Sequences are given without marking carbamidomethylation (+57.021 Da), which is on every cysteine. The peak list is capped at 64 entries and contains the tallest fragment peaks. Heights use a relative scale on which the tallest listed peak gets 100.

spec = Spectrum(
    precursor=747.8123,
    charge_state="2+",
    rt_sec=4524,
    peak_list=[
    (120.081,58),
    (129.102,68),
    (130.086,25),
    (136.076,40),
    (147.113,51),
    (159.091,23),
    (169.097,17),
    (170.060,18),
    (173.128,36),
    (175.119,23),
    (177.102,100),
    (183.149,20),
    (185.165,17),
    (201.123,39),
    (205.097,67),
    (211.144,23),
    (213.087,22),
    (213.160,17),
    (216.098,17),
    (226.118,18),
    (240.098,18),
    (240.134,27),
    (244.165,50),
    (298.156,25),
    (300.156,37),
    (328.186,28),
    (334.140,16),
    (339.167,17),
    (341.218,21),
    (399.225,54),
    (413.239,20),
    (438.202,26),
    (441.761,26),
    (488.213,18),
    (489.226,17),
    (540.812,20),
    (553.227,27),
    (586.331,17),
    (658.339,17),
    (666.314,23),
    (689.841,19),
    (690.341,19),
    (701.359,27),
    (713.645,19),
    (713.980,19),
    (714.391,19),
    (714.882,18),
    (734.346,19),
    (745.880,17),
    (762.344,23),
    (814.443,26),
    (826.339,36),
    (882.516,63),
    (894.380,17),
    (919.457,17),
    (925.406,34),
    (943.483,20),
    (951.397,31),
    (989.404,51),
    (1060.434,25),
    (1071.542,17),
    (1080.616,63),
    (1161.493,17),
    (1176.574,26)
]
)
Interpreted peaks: y1 147.113; y4 438.202; y5 553.227; y6 666.314; y7 826.339; y8 989.404; y9 1060.434; y10 1161.493; b2 205.097; b3 334.140; y1-18 129.102; y1-17 130.086; y5-64 489.226; y7-64 762.344; y8-64 925.406; b5-18 488.213; a2 177.102; imm F 120.081; imm Y 136.076
Possible identities:
- GFETAYCIDSM(+15.99)GK	90%
Theoretical neutral mass: 1493.6167 Da; Precursor error: -4.4 ppm; Share of listed intensity explained: 39%; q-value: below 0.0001; Neutral mass: 1493.610 Da; Order taken from the database: G1-F2, S10-G12

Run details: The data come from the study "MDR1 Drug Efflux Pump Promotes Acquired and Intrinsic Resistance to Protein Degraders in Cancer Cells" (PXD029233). The material is from Homo sapiens. Recorded for this sample: strain: SUM159; material: cancer cells; resistance: MZ1-resistant; extract: total proteome. The proteins underwent trypsin digestion. Peptide fragmentation: HCD.